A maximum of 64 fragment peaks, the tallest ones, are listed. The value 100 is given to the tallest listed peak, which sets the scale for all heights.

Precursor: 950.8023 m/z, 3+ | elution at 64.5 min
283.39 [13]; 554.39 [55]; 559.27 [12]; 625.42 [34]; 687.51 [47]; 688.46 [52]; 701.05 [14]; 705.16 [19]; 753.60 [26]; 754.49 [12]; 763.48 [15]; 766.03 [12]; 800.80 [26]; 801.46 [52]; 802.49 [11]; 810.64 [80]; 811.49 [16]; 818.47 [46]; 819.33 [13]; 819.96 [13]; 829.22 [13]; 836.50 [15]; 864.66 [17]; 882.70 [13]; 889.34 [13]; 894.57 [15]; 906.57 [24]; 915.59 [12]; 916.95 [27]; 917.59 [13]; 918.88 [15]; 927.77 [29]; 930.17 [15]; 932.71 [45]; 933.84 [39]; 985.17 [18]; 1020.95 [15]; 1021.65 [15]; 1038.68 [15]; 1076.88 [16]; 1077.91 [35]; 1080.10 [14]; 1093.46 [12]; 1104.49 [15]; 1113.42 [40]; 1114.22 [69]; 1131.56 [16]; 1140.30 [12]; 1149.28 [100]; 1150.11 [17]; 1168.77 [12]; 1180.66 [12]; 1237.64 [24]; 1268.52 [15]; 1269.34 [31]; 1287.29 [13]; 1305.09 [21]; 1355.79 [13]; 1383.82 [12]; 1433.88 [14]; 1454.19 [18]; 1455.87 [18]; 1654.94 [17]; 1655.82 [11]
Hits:
#1 NYTITVN(deam)GNVYDVTVEEGAGGAAPAAAPK [0.50]
#2 NYTITVNGN(deam)VYDVTVEEGAGGAAPAAAPK [0.10]
Too few site-determining ions to place the modification firmly.
Matched peaks, assuming the first:
554.39 y6
625.42 y7
753.60 y9
754.49 y9 iso1
810.64 y10
811.49 y10 iso1
836.50 a8
864.66 b8 or y11-NH3
1020.95 b19++
1077.91 b21++ or b10
1080.10 y23++
1113.42 b22++
1140.30 b23-H2O++
1149.28 b23++
1287.29 y27++
1355.79 b12
1654.94 b15
1655.82 b15 iso1

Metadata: The proteins were cleaved with trypsin. Fragmentation technique: CID. The fragment scans are low resolution (about ±0.5 m/z).